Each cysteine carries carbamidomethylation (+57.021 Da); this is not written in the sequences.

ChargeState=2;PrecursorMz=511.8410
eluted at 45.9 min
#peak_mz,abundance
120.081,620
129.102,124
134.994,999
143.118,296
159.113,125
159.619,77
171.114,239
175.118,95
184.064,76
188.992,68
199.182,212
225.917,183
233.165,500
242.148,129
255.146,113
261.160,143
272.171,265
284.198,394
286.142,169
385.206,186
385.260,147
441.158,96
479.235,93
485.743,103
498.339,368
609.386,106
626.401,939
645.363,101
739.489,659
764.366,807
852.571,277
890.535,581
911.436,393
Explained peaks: 175.12 [y1 +R]; 272.17 [y2 +P]; 385.26 [y3 +L]; 498.34 [y4 +L]; 626.40 [y5 +Q]; 739.49 [y6 +I]; 852.57 [y7 +L]; 171.11 [b2 +GL]; 284.20 [b3 +L]; 255.15 [y2-17]; 143.12 [a2]
Candidate: GLLIQLLPR - 0.99
Molecular formula: C48H87N13O11
Theoretical neutral mass: 1021.6648 Da
Observed mass: 1021.667 Da
Specificity: one end was not made by the enzyme

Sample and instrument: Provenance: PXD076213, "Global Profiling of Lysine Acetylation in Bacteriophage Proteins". Enzymatic digestion was performed using trypsin. Note that the data were acquired on Q Exactive HF with HCD fragmentation.